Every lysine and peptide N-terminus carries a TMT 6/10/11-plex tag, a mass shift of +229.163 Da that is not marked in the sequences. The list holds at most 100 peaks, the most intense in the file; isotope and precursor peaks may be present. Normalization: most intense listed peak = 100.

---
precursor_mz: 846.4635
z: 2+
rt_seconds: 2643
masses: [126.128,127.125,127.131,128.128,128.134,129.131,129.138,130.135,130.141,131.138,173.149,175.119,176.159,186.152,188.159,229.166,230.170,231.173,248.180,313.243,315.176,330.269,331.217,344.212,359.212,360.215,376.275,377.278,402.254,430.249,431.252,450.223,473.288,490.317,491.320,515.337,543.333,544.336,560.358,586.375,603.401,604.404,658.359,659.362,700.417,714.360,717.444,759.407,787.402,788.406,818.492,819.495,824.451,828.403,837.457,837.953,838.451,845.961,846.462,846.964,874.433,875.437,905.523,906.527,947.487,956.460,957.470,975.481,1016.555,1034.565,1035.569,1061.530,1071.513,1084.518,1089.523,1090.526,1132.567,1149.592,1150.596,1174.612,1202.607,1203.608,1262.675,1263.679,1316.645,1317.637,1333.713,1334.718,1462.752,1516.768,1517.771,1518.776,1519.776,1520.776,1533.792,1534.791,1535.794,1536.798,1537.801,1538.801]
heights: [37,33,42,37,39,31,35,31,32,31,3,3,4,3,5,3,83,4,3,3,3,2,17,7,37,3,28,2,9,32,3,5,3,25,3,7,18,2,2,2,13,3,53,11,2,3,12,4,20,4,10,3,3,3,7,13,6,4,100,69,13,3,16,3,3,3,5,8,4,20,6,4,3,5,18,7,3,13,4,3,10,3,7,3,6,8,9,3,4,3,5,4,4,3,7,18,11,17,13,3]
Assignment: EALDESTNLNK, 99%
Error: -1.1 ppm
Backbone bonds with an ion: 10 of 10
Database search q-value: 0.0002
Matched peaks: 846.462 -> precursor(2+); 230.170 -> intact tag; 846.964 -> precursor(2+) M+1; 658.359 -> b4; 127.131 -> tag reporter; 128.134 -> tag reporter; 359.212 -> b1; 126.128 -> tag reporter; 128.128 -> tag reporter; 129.138 -> tag reporter; 127.125 -> tag reporter; 130.141 -> tag reporter; 430.249 -> b2; 130.135 -> tag reporter; 131.138 -> tag reporter; 129.131 -> tag reporter; 376.275 -> y1; 490.317 -> y2; 1034.565 -> y7; 787.402 -> b5; 1089.523 -> b8; 543.333 -> b3; 331.217 -> a1; 905.523 -> y6; 874.433 -> b6; 1149.592 -> y8; 837.953 -> precursor-17(2+); 603.401 -> y3; 717.444 -> y4; 659.362 -> b4 M+1; 1202.607 -> b9; 818.492 -> y5; 402.254 -> a2; 1333.713 -> y10; 975.481 -> b7; 1317.637 -> b10 M+1; 837.457 -> precursor-18(2+); 515.337 -> a3; 1262.675 -> y9; 1090.526 -> b8 M+1; 838.451 -> precursor-17(2+) M+1; 1316.645 -> b10; 1035.569 -> y7 M+1; 957.470 -> b7-18; 759.407 -> a5; 1150.596 -> y8 M+1; 1061.530 -> a8; 788.406 -> b5 M+1; 231.173 -> intact tag M+1; 1016.555 -> y7-18; 906.527 -> y6 M+1; 1203.608 -> b9 M+1; 1174.612 -> a9; 473.288 -> y2-17; 1071.513 -> b8-18; 875.437 -> b6 M+1; 1132.567 -> y8-17; 431.252 -> b2 M+1; 1263.679 -> y9 M+1; 360.215 -> b1 M+1; 819.495 -> y5 M+1; 1334.718 -> y10 M+1; 604.404 -> y3 M+1; 947.487 -> a7; 491.320 -> y2 M+1; 377.278 -> y1 M+1; 544.336 -> b3 M+1; 700.417 -> y4-17; 586.375 -> y3-17

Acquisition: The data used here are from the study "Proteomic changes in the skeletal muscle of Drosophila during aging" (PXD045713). Sample from Drosophila melanogaster. Sample conditions: run type: fraction series; strain: w1118; material: thorax (skeletal muscle), male; mixed conditions: age 1 week and 8 weeks; fraction: 2. Protease used: trypsin. Precursors were fragmented using HCD; instrument: Orbitrap Fusion.